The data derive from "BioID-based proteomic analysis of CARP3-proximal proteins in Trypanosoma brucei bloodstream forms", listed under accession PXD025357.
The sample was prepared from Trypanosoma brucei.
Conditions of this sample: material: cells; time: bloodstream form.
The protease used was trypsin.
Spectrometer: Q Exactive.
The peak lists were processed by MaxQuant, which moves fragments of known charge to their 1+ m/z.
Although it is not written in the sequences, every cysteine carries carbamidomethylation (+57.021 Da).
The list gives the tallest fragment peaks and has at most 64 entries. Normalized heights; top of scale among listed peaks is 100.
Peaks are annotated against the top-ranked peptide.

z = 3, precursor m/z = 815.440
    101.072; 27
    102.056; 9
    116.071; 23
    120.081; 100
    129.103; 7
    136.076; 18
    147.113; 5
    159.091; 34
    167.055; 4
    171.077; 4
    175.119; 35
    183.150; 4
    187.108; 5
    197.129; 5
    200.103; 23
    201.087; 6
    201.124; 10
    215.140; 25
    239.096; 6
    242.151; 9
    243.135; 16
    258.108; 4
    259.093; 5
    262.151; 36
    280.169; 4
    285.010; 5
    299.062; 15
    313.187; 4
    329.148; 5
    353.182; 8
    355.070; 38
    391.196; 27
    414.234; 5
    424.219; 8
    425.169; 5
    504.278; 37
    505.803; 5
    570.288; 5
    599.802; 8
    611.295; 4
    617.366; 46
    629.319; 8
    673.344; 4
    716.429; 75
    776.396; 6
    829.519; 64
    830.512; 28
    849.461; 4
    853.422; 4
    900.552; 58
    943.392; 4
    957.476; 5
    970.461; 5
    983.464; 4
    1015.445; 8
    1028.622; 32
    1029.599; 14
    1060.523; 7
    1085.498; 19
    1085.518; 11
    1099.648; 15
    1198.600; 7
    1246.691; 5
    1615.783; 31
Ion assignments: 175.119 is y1 | 262.151 is y2 | 391.196 is y3 | 504.278 is y4 | 617.366 is y5 | 716.429 is y6 | 829.519 is y7 | 900.552 is y8 | 1028.622 is y9 | 1099.648 is y10 | 243.135 is b2 | 570.288 is b5 | 1085.518 is b9 | 1198.600 is b10 | 599.802 is b10^2 | 673.344 is b11^2 | 1615.783 is b14 | 505.803 is y9-18^2 | 353.182 is b3-18 | 424.219 is b4-18 | 102.056 is a1 | 215.140 is a2 | 200.103 is int QA | 242.151 is int IQ | 259.093 is int EE | 313.187 is int IQA | 101.072 is imm. Q | 120.081 is imm. F
Candidate sequences:
  EIQAQKEEELFAQALVLLESR, very high, 99%
Modifications: none
Chemical formula: C108H178N28O36
Calculated monoisotopic mass: 2443.2959 Da
Intensity explained: 68%
Bonds covered: 14 of 20
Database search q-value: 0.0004
Organism: Trypanosoma brucei
Precursor neutral mass: 2443.298 Da